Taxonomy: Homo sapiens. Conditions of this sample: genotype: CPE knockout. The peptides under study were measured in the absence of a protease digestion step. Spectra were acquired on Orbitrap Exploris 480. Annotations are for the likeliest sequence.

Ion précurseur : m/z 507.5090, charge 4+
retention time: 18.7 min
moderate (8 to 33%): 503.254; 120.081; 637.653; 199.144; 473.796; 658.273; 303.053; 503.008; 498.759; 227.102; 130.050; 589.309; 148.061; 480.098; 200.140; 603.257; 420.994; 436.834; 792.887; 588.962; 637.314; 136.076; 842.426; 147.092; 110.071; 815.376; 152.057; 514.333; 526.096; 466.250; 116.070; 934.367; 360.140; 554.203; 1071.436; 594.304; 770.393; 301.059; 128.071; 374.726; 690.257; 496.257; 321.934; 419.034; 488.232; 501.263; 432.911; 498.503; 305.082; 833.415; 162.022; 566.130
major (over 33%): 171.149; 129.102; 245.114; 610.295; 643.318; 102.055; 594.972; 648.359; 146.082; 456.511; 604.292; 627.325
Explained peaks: 148.06 -> y1 +E, 245.11 -> y2 +P, 360.14 -> y3 +D, 488.23 -> y4 +K, 603.26 -> y5 +D, 934.37 -> y8 +SDE, 658.27 -> y11^2 +PHF, 815.38 -> y14^2 +KSV, 610.30 -> y16^3 +AK, 643.32 -> y17^3 +V, 199.14 -> b2 +VV, 473.80 -> b9^2, 648.36 -> b12^2 +FSD, 770.39 -> b14^2 +ED, 594.97 -> b16^3 +KD, 627.33 -> b17^3 +P, 130.05 -> y1-H2O, 227.10 -> y2-H2O, 171.15 -> a2, 503.01 -> prec-H2O^4, 503.25 -> prec-NH3^4, 200.14 -> int(AK), 102.06 -> immonium E, 110.07 -> immonium H, 120.08 -> immonium F
Interpretation: VVAKKSVPHFSDEDKDPE (firm)
Molecular formula: C89H139N23O31
Theoretical neutral mass: 2026.0007 Da
Error: +3.0 ppm
Backbone bonds with an ion: 12 of 17
Protein: Neuroendocrine protein 7B2 (SCG5, P05408)
Residues: 195-212
Stretches of unproven order: A3-K4, K5-V7, P8-H9, S11-D12